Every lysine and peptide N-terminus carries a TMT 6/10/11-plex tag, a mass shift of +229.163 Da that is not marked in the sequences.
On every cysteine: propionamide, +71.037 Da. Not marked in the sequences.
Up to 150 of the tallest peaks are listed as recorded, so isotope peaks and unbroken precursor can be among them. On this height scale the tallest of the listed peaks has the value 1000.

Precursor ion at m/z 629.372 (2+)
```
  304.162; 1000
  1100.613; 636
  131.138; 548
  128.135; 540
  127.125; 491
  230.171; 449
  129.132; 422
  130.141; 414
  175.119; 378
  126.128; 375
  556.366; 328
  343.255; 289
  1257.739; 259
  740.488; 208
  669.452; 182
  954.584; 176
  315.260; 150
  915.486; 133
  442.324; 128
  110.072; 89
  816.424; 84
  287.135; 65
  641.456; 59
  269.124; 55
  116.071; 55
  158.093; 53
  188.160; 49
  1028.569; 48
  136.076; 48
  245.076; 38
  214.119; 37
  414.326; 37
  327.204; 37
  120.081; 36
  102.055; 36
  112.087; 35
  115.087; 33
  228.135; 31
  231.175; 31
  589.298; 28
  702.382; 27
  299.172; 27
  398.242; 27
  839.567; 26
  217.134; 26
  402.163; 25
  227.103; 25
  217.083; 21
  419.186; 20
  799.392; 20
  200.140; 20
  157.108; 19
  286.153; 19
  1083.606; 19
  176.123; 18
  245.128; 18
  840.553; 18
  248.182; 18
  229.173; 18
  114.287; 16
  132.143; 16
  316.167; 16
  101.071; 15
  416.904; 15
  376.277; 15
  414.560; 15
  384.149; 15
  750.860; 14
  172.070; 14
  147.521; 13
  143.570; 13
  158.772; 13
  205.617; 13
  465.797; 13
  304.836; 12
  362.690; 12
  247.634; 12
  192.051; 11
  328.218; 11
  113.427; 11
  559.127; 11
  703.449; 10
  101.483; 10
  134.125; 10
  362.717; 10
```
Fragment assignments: y1 175.119; y2 304.162; y3 419.186; y5 589.298; y6 702.382; y7 816.424; y8 915.486; b1 343.255; b2 442.324; b3 556.366; b4 669.452; b5 740.488; b7 954.584; y1-H2O 157.108; y1-NH3 158.093; y2-H2O 286.153; y2-NH3 287.135; y3-NH3 402.163; y7-NH3 799.392; a1 315.260; a2 414.326; a4 641.456; precursor 1257.739; int(NI-CO) 200.140; int(VN) 214.119; int(DE-CO) 217.083; int(NI) 228.135; int(DE) 245.076; int(NIA) 299.172; int(VNI) 327.204; int(VNIA) 398.242; immonium E 102.055; immonium R-NH3 112.087; intact tag 230.171; tag reporter 126.128; tag reporter 127.125; tag reporter 128.135; tag reporter 129.132; tag reporter 130.141; tag reporter 131.138; tag reporter 13C 132.143; y1 13C 176.123; intact tag 13C 231.175
Putative IDs:
- LVNIAVDER [0.99]
Modified residues: only the fixed ones | Chemical formula: C52[13C]4H97N14[15N]O17 | Backbone bonds with an ion: 8 of 8 | Protein match: Cartilage acidic protein 1 (Crtac1, Q8R555) | Protein's organism: Mus musculus | Neutral mass: 1256.729 Da | Order taken from the database: none

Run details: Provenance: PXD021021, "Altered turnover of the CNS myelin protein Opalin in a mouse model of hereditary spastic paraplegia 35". The sample under study is from Mus musculus. Recorded for this sample: material: brain myelin; mixed conditions: wild type and FA2H knockout at 6, 13 and 17 months. Proteins were subjected to digestion with trypsin. Data acquired on LTQ Orbitrap Velos. These are deconvoluted peaks, so an ion of higher charge, the precursor included, can appear at its 1+ m/z.